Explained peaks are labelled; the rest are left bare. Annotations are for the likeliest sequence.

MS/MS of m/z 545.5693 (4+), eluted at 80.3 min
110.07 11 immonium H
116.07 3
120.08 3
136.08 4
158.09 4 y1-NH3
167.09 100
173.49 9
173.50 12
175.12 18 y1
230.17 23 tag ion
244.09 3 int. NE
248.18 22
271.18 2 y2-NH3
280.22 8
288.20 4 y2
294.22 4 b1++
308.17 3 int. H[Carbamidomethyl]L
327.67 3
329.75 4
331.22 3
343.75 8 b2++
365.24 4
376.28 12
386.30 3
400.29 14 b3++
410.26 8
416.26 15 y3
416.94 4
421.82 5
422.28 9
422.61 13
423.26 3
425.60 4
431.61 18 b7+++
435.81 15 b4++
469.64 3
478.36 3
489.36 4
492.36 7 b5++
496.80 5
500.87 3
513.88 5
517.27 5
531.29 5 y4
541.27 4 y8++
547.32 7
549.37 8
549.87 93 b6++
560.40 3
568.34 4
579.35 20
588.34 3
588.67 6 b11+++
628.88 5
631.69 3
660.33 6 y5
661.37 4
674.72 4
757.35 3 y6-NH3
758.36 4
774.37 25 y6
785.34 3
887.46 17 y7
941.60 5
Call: [TMT6plex]-K[TMT6plex]VLAIDH[Carbamidomethyl]LNEDQLR
How sure: 0.90
Modifications: a TMT 6/10/11-plex tag on the N-terminus, a TMT 6/10/11-plex tag on K1 and carbamidomethylation on H7
Theoretical neutral mass: 2178.2526 Da
Precursor error: -2.1 ppm
Matched intensity: 48%
Backbone bonds with an ion: 13 of 13
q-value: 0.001
Protein: Troponin T, cardiac muscle (Tnnt2, H8WGD3)
Residues: 226-239
Observed mass: 2178.248 Da
Residues whose order the peaks leave open: none

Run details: The sample under study is from Sus scrofa domesticus. Sample conditions: strain: Large White; material: myocardial tissue. The digesting enzyme was trypsin. Spectra were acquired by HCD fragmentation; the instrument was Orbitrap Fusion.